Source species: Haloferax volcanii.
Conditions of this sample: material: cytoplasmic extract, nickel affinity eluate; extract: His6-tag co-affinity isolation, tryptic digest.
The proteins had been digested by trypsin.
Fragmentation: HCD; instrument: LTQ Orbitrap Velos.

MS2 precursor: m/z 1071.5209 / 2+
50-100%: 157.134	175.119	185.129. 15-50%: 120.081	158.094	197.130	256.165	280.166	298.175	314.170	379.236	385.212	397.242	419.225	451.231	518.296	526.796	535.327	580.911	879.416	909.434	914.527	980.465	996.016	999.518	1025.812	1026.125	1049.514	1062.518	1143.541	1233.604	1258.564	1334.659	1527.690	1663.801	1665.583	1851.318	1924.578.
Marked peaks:
- 175.119: y1+
- 451.231: y3+
- 909.434: y7+
- 980.465: y8+
- 1143.541: y9+
- 1258.564: y10+
- 879.416: y14++
- 185.129: b2+
- 256.165: b3+
- 385.212: b4+
- 999.518: b9+
- 1233.604: b11+
- 1334.659: b12+
- 158.094: y1-NH3+
- 157.134: a2+
- 1062.518: p-H2O++
- 314.170: int LAE
- 120.081: imm. F
Assignment: ALAELTERDYATVEEFER
How sure: confident, 99%
Close rivals: none found
Modified residues: none
Formula: C93H144N24O34
Calculated monoisotopic mass: 2141.0277 Da
Share of listed intensity explained: 55%